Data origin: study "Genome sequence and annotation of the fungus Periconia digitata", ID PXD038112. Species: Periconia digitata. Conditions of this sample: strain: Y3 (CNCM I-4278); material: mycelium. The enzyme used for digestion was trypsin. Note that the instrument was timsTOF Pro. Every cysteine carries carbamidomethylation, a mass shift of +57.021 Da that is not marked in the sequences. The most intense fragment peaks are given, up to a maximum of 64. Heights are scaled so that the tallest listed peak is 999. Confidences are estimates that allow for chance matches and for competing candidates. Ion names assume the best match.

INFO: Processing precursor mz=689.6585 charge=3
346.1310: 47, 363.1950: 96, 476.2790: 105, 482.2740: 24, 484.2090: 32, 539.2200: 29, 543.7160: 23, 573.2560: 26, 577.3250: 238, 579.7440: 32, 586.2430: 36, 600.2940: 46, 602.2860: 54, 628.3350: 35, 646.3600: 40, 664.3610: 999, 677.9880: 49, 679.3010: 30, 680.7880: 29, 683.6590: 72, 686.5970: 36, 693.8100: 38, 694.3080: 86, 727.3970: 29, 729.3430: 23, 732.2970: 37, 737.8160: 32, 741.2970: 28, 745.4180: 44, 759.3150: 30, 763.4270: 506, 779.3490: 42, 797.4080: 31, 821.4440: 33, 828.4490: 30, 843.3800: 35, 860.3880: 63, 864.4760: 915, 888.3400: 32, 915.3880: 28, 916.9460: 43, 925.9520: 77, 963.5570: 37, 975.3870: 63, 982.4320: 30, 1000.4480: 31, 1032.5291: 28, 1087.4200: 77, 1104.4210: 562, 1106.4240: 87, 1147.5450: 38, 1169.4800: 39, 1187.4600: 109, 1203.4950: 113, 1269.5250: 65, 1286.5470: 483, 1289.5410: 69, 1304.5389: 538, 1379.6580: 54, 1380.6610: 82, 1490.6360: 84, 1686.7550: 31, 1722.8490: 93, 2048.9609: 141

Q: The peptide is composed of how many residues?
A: Its length is 18 residues.

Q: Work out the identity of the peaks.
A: y6 664.3610; y8 864.4760; b9 1104.4210; b11 1304.5389; y7 763.4270; b11-H2O 1286.5470; y5 577.3250; b10 1203.4950; y4 476.2790; y3 363.1950; b13 1490.6360; y16++ 925.9520; b9-NH3 1087.4200; parent-H2O+++ 683.6590; b8 975.3870; y7-H2O 745.4180; y16-H2O++ 916.9460; y6-H2O 646.3600; b12-NH3++ 693.8100; y9 963.5570; b6 732.2970; b15-H2O 1686.7550; y9++ 482.2740; b9-H2O++ 543.7160

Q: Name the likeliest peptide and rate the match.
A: DTEEEKENEVTVSTITSR
Match confidence: 99%

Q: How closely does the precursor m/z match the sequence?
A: The m/z calculates to 689.6623, so the error is -5.5 ppm.

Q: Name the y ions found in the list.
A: y3, y4, y5, y6, y7, y8, y9 and y16.

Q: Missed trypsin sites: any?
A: Missed cleavages: 1; C-terminal to K6.

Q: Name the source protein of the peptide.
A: Uncharacterized protein (PDIGIT_LOCUS10910, A0A9W4UKS9), residues 112 to 129.